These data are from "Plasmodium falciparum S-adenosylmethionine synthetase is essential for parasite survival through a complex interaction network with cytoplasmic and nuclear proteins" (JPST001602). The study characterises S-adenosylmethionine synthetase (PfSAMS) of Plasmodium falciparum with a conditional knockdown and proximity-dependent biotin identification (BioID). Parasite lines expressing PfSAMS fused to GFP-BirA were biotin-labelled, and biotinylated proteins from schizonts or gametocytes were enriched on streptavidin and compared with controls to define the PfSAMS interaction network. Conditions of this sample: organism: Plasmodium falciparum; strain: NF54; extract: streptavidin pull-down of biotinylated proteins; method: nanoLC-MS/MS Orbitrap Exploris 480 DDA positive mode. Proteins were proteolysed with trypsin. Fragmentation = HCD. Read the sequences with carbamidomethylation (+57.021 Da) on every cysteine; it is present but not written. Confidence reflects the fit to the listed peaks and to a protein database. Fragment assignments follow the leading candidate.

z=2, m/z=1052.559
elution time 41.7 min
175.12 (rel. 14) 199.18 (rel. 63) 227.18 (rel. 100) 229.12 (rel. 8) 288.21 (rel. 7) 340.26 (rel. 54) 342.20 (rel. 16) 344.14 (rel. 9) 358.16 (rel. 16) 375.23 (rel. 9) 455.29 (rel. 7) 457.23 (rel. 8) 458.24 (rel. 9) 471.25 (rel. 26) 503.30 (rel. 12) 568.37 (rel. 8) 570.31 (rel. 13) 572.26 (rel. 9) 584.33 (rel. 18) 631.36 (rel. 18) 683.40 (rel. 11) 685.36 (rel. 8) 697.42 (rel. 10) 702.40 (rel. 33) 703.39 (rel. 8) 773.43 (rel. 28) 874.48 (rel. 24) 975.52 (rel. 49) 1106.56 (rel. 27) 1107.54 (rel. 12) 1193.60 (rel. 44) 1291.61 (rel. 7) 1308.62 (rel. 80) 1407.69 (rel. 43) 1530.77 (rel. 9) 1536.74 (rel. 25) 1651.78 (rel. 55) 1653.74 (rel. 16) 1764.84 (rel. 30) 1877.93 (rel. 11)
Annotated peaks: 175.12: y1 +R, 375.23: y3 +SL, 503.30: y4 +Q, 631.36: y5 +Q, 702.40: y6 +A, 773.43: y7 +A, 874.48: y8 +T, 975.52: y9 +T, 1106.56: y10 +M, 1193.60: y11 +S, 1308.62: y12 +D, 1407.69: y13 +V, 1536.74: y14 +E, 1651.78: y15 +D, 1764.84: y16 +L, 1877.93: y17 +I, 227.18: b2 +II, 340.26: b3 +I, 568.37: b5 +LD, 697.42: b6 +E, 685.36: y6-NH3, 1291.61: y12-NH3, 199.18: a2, 229.12: LD internal, 342.20: ILD internal, 344.14: DEV internal, 358.16: LDE internal, 455.29: IILD internal, 457.23: LDEV internal, 471.25: ILDE internal
Best match: IIILDEVDSMTTAAQQSLR
Confidence: near certain, 99%
Backbone bonds with an ion: 16 of 18; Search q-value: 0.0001; Stretches of unproven order: S17-L18